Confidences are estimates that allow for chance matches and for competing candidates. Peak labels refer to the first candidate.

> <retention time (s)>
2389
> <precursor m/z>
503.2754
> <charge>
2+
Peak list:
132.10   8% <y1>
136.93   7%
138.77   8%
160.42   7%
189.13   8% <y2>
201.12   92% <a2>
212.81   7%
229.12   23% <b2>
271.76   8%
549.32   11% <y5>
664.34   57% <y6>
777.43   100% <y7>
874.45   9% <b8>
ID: DLLDRFGGL
Match probability: 0.99
Alternative assignments: none found
Monoisotopic mass: 1004.5291 Da
Explained intensity: 89%
Bonds covered: 5 of 8
Specificity: one end was not made by the enzyme
Order not shown by the fragments: D1-L2, R5-G7

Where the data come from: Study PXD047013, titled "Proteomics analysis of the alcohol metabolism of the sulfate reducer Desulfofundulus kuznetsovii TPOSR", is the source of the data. Source organism: Desulfofundulus sp. TPOSR. Cell pellets sonicated in Tris-HCl, reduced (DTT), denatured (urea), alkylated (acrylamide), protein aggregation capture on magnetic beads, trypsin digestion, C8 cleanup; nanoLC C18 50 min gradient, Orbitrap Exploris 480 MS/MS, label-free quantification. The sample: strain: TPOSR (DSM 110707); genome: GCF_011393055.1; material: cells; treatment: methanol (20 mM) as electron donor; time: mid-exponential phase. Digestion: trypsin. Recorded with HCD fragmentation (instrument: Orbitrap Exploris 480).